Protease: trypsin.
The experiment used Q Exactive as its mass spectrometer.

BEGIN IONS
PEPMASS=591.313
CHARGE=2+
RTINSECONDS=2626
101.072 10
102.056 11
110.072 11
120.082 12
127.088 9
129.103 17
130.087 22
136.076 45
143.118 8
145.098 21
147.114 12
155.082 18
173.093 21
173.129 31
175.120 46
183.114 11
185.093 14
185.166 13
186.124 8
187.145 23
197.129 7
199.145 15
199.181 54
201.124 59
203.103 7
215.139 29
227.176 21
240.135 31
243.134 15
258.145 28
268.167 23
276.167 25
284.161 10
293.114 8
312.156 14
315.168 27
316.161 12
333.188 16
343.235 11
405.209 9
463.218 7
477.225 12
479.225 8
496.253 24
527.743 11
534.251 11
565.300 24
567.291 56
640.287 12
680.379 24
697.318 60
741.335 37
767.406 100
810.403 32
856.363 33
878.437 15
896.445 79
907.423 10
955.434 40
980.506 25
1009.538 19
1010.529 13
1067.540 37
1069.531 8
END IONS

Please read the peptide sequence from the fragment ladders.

Since the precursor at m/z 591.313 has charge 2+, its neutral mass is 1180.611 Da.

From the C-terminus, the y series, with water plus one proton (19.018) as its origin:
y1 175.120: +156.102 = R
y2 276.167: +101.047 = T
y3 333.188: +57.021 = G
y4 496.253: +163.065 = Y
y5 567.291: +71.038 = A
y6 680.379: +113.088 = L/I
y7 767.406: +87.027 = S
y8 896.445: +129.039 = E
y9 1009.538: +113.093 = L/I
Going from the last y ion to the whole peptide (MH+): 172.08 = maybe A + T; order not shown

Together the steps give [172.08]LESLAYGTR, with each open stretch written as its mass. Read L as L or I.

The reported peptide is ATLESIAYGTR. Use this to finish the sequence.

Gap 172.08 -> AT (172.085)
Its calculated mass is 1180.609 Da, and the precursor gives 1180.611.

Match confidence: firm, 99%
Peak annotations: y7 = 767.406 | y8 = 896.445 | y5 = 567.291 | y1 = 175.120 | imm Y = 136.076 | y2 = 276.167 | y4 = 496.253 | y6 = 680.379 | b3-H2O = 268.167 | a2 = 145.098 | b2 = 173.093 | y9 = 1009.538 | b2-H2O = 155.082 | y3 = 333.188 | y8-H2O = 878.437 | y3-NH3 = 316.161 | imm E = 102.056 | y4-NH3 = 479.225